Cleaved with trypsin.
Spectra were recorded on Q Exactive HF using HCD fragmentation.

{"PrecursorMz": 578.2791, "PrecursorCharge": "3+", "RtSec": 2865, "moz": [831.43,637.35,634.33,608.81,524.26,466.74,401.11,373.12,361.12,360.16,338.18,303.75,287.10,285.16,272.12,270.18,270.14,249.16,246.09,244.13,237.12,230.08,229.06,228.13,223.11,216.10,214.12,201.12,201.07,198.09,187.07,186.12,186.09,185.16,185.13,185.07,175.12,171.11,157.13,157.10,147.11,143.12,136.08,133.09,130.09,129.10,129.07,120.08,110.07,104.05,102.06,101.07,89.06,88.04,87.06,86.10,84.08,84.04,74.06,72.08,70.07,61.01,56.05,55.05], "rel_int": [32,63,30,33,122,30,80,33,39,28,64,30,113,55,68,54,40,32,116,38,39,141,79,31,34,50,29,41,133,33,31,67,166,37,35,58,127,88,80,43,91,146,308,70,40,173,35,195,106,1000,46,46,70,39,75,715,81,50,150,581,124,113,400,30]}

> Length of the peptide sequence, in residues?
Its length is 15 residues.

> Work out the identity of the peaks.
{"104.05": "imm M", "86.10": "imm L/I", "72.08": "imm V", "136.08": "imm Y", "129.10": "GV-28 internal", "186.09": "AN internal", "74.06": "imm T", "143.12": "VA-28 internal", "230.08": "ND internal", "175.12": "y1", "524.26": "y3", "246.09": "b2", "287.10": "NDG internal", "110.07": "imm H", "171.11": "VA internal", "401.11": "b4-17", "229.06": "b2-17", "87.06": "imm N", "272.12": "DGV internal", "186.12": "NV-28 internal", "338.18": "y2", "637.35": "y4", "285.16": "VAN internal", "157.10": "GV internal", "201.12": "VT internal", "88.04": "imm D", "361.12": "b3", "608.81": "y10^2", "831.43": "y6", "228.13": "GVA internal", "466.74": "y7^2", "214.12": "NV internal"}

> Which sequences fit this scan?
MNDGVANVTGHIWYR (very high)

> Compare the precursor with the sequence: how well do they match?
m/z (calc) = 578.2790; error = +0.2 ppm.